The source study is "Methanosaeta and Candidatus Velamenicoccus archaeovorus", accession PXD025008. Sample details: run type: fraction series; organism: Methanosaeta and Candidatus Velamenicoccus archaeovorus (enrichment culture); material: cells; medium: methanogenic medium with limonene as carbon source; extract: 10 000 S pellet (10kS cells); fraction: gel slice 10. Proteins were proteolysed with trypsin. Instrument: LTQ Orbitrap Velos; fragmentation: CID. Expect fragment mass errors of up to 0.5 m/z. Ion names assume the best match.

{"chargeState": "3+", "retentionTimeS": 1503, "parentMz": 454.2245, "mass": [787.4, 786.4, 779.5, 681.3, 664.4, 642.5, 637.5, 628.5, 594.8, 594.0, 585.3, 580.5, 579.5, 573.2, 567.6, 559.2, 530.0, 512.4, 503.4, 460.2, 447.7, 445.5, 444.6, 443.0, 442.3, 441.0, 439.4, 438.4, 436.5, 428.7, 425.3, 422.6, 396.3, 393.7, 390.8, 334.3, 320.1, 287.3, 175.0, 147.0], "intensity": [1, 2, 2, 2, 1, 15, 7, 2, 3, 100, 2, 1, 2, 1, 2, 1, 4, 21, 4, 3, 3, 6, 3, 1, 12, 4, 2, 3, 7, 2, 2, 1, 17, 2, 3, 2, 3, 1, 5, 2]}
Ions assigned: 147.0 = a2 | 320.1 = b3-H2O | 390.8 = y6(2+) | 396.3 = y9(3+) | 425.3 = y3 | 447.7 = y7(2+) | 512.4 = y8(2+) | 594.0 = y9(2+) or b10(2+) | 637.5 = y10(2+)
Sequence: SSYENLQNHIR (confidence 0.99)
Chemical formula: C57H89N19O20
Share of listed intensity explained: 61%
Bond coverage: 6 of 10
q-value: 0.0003
Observed mass: 1359.652 Da
Residues whose order the peaks leave open: L6-N8, H9-R11